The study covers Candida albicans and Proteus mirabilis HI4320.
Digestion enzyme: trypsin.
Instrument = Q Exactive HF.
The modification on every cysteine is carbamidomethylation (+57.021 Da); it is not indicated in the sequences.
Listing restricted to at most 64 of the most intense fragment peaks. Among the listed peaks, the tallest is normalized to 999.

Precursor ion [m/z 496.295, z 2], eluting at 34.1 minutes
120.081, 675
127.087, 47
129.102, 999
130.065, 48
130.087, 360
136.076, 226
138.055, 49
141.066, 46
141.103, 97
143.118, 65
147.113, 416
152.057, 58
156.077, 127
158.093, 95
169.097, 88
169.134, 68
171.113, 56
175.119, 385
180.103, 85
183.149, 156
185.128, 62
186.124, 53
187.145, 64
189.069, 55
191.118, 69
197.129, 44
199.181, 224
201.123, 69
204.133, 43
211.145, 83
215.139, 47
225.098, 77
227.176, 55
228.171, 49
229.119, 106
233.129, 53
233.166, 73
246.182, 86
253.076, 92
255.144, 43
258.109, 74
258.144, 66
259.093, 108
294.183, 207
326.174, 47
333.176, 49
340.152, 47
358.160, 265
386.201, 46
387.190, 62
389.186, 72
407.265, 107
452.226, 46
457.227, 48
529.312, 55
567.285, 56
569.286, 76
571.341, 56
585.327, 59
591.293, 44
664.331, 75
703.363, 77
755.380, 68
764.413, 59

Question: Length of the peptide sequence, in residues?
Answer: Number of residues: 8.

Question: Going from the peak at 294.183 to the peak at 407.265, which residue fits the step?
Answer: Gap 113.082: leucine or isoleucine (L/I), residue mass 113.084.

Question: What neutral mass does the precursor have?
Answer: 990.575 Da, the result of (m/z minus 1.00728) times 2.

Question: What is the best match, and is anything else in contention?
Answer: KVEEVLFK (very high)

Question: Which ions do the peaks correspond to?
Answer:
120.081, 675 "F immonium"
127.087, 47 "unknown"
129.102, 999 "y1-H2O"
130.065, 48 "unknown"
130.087, 360 "y1-NH3"
136.076, 226 "unknown"
138.055, 49 "unknown"
141.066, 46 "unknown"
141.103, 97 "unknown"
143.118, 65 "unknown"
147.113, 416 "y1"
152.057, 58 "unknown"
156.077, 127 "unknown"
158.093, 95 "unknown"
169.097, 88 "unknown"
169.134, 68 "unknown"
171.113, 56 "unknown"
175.119, 385 "unknown"
180.103, 85 "unknown"
183.149, 156 "unknown"
185.128, 62 "unknown"
186.124, 53 "unknown"
187.145, 64 "unknown"
189.069, 55 "unknown"
191.118, 69 "unknown"
197.129, 44 "unknown"
199.181, 224 "unknown"
201.123, 69 "unknown"
204.133, 43 "unknown"
211.145, 83 "b2-NH3"
215.139, 47 "unknown"
225.098, 77 "unknown"
227.176, 55 "unknown"
228.171, 49 "b2"
229.119, 106 "unknown"
233.129, 53 "unknown"
233.166, 73 "unknown"
246.182, 86 "unknown"
253.076, 92 "unknown"
255.144, 43 "unknown"
258.109, 74 "unknown"
258.144, 66 "unknown"
259.093, 108 "unknown"
294.183, 207 "y2"
326.174, 47 "unknown"
333.176, 49 "unknown"
340.152, 47 "internal-VEE-H2O"
358.160, 265 "internal-VEE"
386.201, 46 "unknown"
387.190, 62 "unknown"
389.186, 72 "unknown"
407.265, 107 "y3"
452.226, 46 "unknown"
457.227, 48 "internal-VEEV"
529.312, 55 "unknown"
567.285, 56 "unknown"
569.286, 76 "unknown"
571.341, 56 "unknown"
585.327, 59 "b5"
591.293, 44 "unknown"
664.331, 75 "unknown"
703.363, 77 "unknown"
755.380, 68 "unknown"
764.413, 59 "y6"

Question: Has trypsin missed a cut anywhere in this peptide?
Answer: Yes, 1: after K1.

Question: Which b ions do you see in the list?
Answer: b2 and b5.

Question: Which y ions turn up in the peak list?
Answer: y1, y2, y3 and y6.